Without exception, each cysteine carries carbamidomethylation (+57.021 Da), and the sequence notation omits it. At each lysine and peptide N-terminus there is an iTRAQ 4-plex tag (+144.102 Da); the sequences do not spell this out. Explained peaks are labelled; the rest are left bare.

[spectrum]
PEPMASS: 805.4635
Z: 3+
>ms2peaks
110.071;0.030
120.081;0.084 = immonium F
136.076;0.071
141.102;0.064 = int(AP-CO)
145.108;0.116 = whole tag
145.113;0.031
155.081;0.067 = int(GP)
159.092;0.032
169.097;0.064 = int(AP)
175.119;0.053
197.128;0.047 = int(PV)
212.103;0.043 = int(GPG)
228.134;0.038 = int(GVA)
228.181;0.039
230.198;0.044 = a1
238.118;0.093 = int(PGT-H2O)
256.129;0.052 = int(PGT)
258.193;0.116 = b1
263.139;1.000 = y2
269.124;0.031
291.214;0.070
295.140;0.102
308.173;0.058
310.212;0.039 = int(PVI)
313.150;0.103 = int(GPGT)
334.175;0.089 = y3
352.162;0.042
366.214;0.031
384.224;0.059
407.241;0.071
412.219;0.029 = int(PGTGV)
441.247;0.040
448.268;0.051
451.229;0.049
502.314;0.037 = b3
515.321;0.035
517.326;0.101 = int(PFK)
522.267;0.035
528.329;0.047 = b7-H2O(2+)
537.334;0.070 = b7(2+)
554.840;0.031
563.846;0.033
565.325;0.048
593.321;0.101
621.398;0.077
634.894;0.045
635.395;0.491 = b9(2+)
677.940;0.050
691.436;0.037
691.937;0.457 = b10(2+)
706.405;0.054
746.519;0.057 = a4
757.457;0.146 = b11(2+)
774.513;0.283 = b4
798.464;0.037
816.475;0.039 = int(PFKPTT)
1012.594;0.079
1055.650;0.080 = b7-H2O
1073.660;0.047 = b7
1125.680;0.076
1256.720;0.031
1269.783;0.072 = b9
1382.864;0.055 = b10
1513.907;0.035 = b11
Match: LPFKPTTPVIMVGPGTGVAPF, 90%
Modified residues: only the fixed ones; Calculated monoisotopic mass: 2413.3687 Da; Mass error: -0.0 ppm; Matched intensity: 72%; Bond coverage: 9 of 20; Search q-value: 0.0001; Protein: NADPH--cytochrome P450 reductase (Por, P37040); Protein's organism: Mus musculus; Precursor neutral mass: 2413.369 Da; Termini: one end was not made by the enzyme; Residues the ladder does not order: P2-F3, P5-T7, P8-V9, V12-V18, P20-F21

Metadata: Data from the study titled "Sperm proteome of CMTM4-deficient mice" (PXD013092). The sample under study is from Mus musculus. Experimental condition: material: sperm; itraq mix: Cmtm4 knockout and wild type. The digest was prepared with trypsin. The instrument was Q Exactive.